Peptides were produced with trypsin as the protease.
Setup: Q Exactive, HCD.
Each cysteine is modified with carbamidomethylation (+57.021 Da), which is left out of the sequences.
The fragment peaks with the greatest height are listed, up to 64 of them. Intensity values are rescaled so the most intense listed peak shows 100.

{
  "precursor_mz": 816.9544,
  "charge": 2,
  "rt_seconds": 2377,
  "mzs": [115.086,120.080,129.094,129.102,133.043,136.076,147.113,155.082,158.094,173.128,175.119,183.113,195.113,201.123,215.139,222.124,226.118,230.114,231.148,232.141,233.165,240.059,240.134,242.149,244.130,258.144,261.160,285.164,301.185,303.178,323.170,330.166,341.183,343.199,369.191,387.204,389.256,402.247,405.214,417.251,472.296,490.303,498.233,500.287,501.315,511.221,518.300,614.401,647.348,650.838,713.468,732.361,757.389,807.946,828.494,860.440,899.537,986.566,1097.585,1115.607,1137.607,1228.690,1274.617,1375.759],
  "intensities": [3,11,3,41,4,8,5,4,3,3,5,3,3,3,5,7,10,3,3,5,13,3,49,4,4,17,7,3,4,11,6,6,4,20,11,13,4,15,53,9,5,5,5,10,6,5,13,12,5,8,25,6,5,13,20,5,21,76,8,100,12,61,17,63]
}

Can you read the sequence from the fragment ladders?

The precursor appears at m/z 816.9544 with charge 2+; its neutral mass is 1631.894 Da.

The y series is read from the C-terminus and starts from water plus a proton (19.018):
y1 175.119: +156.101 = R
y2 232.141: +57.022 = G
y3 303.178: +71.037 = A
y4 402.247: +99.069 = V
y5 501.315: +99.068 = V
y6 614.401: +113.086 = L/I
y7 713.468: +99.067 = V
y8 828.494: +115.026 = D
y9 899.537: +71.043 = A
y10 986.566: +87.029 = S
y11 1115.607: +129.041 = E
y12 1228.690: +113.083 = L/I
y13 1375.759: +147.069 = F
Delta mass, final y ion to intact peptide (MH+): 257.14 = a gap consistent with E + K, or R + T

b-ion series, N-terminus onward, starting at 1.007 (a proton):
b2 258.144: +257.137 = a gap consistent with E + K, or R + T
b3 405.214: +147.070 = F
b4 518.300: +113.086 = L/I

These singly charged ions give only part of the sequence: {257.137}FLESADVLVVAGR. Leu and Ile weigh the same, so both are written L.

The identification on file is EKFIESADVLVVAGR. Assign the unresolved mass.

The gap of 257.137 is EK, calculated 257.138.
Calculated mass 1631.888 Da; observed 1631.894 Da.

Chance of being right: 99%
Ion assignments: 1115.607 y11; 986.566 y10; 1375.759 y13; 1228.690 y12; 405.214 b3; 240.134 b2-H2O; 713.468 y7; 899.537 y9; 828.494 y8; 258.144 b2; 402.247 y4; 233.165 internal FI-CO; 518.300 b4; 807.946 p-H2O^2; 387.204 b3-H2O; 614.401 y6; 303.178 y3; 120.080 imm. F; 500.287 b4-H2O; 261.160 internal FI; 330.166 internal IES; 501.315 y5; 175.119 y1; 490.303 a4; 232.141 y2; 389.256 internal KFI; 158.094 y1-NH3